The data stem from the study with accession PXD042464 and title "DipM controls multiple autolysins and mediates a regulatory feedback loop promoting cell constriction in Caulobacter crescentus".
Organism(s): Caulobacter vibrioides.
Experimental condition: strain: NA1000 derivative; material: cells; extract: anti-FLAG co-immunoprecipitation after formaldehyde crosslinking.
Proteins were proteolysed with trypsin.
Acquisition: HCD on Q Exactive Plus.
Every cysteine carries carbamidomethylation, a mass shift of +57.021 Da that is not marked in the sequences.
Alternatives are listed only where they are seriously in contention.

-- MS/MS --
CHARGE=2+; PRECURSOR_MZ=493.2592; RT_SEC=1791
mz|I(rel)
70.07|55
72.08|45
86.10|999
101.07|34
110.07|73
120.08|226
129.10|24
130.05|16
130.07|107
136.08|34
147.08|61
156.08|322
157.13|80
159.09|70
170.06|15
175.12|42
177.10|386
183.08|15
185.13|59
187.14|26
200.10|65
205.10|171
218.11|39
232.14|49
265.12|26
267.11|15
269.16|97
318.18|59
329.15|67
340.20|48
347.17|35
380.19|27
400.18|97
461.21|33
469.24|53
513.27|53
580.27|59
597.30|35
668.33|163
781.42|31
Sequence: GFIAQEAIH 0.99
Modifications: none
Formula: C45H68N12O13
Theoretical neutral mass: 984.5029 Da
Precursor error: +1.0 ppm
Bonds covered: 7 of 8
Source protein: Metal-dependent hydrolase (CCNA_01406, A0A0H3C6G1)
Residues: 79-87
Measured neutral mass: 984.504 Da
Assignments:
156.08	y1
269.16	y2
340.20	y3
469.24	y4
597.30	y5
668.33	y6
781.42	y7
205.10	b2
318.18	b3
580.27	y5-17
177.10	a2
157.13	int(IA-28)
185.13	int(IA)
200.10	int(AQ)
329.15	int(AQE)
400.18	int(AQEA)
86.10	L/I immonium
101.07	Q immonium
110.07	H immonium
120.08	F immonium